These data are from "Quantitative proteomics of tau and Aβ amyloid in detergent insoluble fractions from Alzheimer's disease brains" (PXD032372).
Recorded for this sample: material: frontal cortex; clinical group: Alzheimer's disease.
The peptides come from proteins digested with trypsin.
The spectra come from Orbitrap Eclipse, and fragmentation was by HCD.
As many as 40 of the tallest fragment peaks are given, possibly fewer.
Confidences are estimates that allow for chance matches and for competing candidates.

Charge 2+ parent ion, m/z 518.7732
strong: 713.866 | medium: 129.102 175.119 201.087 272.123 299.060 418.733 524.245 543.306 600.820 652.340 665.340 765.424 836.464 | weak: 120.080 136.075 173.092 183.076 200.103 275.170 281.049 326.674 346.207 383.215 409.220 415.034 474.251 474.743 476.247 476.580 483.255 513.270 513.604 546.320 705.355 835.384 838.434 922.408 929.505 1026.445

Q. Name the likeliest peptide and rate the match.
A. AEALKDFSR
Estimated confidence: 0.99
Not ruled out: n/a

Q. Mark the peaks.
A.
mz,ion
120.080,F immonium
173.092,a2
175.119,y1
183.076,b2-H2O
201.087,b2
272.123,b3
326.674,y5++
383.215,y6++
409.220,y3
418.733,y7++
474.251,y8-H2O++
474.743,y8-NH3++
483.255,y8++
524.245,y4
652.340,y5
765.424,y6
836.464,y7

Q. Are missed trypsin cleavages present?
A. Total missed: 1 (after K5).

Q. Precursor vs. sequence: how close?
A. The theoretical value, m/z 518.7747, yields a relative error of -3.0 ppm.

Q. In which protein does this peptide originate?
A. Rap1 GTPase-activating protein 1 (RAP1GAP, P47736), residues 559 to 567.

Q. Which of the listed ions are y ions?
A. y1, y3, y4, y5, y6, y7 and y8.